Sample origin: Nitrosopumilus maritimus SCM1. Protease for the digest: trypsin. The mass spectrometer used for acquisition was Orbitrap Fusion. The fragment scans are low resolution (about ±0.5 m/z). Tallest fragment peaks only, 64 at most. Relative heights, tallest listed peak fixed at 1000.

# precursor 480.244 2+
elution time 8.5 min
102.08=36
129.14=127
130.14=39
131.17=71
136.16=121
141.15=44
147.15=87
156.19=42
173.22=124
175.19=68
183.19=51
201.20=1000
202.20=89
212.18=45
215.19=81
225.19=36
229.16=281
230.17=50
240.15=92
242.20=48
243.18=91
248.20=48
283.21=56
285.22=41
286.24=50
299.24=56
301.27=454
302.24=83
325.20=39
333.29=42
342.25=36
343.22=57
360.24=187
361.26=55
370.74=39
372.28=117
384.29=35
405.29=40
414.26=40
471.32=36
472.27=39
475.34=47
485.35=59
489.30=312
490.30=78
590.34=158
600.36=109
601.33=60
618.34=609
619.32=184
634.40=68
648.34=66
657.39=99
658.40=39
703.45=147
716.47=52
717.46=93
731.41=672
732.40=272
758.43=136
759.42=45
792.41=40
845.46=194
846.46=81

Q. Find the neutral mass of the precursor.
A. 958.473 Da, found by subtracting 1.00728 from the m/z and multiplying the difference by 2.

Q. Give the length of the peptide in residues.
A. 8 amino acid residues.

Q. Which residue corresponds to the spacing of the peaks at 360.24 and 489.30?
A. Between the peaks lies a gap of 129.06, matching glutamate (E), for which the residue mass is 129.04.

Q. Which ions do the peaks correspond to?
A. {"y1": 175.19, "y3": 360.24, "y4": 489.30, "y5": 618.34, "y6": 731.41, "b2": 229.16, "b5": 600.36, "b6": 657.39, "y2-H2O": 285.22, "y2-NH3": 286.24, "y3-NH3": 343.22, "y4-NH3": 472.27, "a2": 201.20, "y3 isotope": 361.26, "y4 isotope": 490.30, "y5 isotope": 619.32, "b6 isotope": 658.40, "y6 isotope": 732.40}

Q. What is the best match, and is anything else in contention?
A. DIIEEGQR (very high, 99%)

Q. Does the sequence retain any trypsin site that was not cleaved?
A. No site was missed.